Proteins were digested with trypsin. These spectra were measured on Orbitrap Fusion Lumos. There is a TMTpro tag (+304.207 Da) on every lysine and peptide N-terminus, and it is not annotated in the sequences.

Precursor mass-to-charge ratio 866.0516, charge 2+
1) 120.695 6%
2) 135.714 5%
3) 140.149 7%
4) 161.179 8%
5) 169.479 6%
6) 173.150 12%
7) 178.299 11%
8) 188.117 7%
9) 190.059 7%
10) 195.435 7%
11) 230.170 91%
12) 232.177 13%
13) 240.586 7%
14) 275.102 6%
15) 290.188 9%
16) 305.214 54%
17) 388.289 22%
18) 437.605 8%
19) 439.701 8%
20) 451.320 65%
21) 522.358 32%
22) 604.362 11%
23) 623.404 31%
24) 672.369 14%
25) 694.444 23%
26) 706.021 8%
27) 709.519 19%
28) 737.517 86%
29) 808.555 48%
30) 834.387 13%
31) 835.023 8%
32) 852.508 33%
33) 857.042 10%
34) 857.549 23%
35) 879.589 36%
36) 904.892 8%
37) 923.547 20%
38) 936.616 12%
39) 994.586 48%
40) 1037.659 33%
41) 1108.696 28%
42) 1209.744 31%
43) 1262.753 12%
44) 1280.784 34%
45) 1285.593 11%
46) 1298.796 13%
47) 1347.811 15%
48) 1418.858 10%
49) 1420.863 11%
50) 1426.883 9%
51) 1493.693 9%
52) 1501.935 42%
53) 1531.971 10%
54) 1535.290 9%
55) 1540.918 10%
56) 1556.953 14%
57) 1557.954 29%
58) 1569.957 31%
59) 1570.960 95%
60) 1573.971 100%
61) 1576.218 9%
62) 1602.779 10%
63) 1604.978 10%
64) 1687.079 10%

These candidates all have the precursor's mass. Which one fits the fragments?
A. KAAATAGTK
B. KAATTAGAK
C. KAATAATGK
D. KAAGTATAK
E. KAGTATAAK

D. b and y ions matched in the spectrum: 8 for A, 10 for B, 8 for C, 15 for D and 10 for E.

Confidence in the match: very strong, 99%
Peaks accounted for:
- 305.214: tag ion
- 451.320: y1
- 522.358: y2
- 623.404: y3
- 694.444: y4
- 709.519: a1
- 737.517: b1
- 808.555: b2
- 852.508: y6
- 857.042: p-H2O^2
- 879.589: b3
- 923.547: y7
- 936.616: b4
- 994.586: y8
- 1037.659: b5
- 1108.696: b6
- 1209.744: b7
- 1280.784: b8